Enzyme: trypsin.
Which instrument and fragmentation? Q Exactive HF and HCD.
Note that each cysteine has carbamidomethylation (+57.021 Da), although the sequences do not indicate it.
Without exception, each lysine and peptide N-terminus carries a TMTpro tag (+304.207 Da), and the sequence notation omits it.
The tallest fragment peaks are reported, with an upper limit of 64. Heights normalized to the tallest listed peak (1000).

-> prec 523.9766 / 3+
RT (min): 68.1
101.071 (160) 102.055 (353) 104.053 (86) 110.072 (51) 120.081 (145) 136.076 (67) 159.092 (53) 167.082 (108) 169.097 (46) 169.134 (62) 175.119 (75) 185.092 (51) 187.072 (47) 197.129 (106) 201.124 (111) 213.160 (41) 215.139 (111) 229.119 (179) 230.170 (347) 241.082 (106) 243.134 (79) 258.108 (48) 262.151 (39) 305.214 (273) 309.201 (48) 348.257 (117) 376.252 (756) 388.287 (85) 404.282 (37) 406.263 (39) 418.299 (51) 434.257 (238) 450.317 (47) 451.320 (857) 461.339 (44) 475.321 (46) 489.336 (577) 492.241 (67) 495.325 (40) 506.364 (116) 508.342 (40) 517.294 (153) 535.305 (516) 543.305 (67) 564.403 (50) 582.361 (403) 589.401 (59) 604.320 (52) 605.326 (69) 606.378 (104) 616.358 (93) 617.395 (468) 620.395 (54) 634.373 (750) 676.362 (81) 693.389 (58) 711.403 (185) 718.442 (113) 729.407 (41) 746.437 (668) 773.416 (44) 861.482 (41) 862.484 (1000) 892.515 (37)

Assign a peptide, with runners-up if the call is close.
  ALQELEMK | 0.99

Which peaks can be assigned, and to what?
ion	m/z
y(1)	451.320
b(1)	376.252
b(4)	746.437
b(2)	489.336
b(3)	617.395
y(2)	582.361
Imm-E	102.055
whole tag	305.214
y(3)	711.403
Imm-Q	101.071
a(1)	348.257
a(4)	718.442
Imm-M	104.053
a(3)	589.401
y(3)-H2O	693.389
a(2)	461.339
b(4)-NH3	729.407

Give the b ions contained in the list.
b1, b2, b3 and b4.

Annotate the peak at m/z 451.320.
m/z 451.320 represents y(1), namely the last residue (K), charge 1+.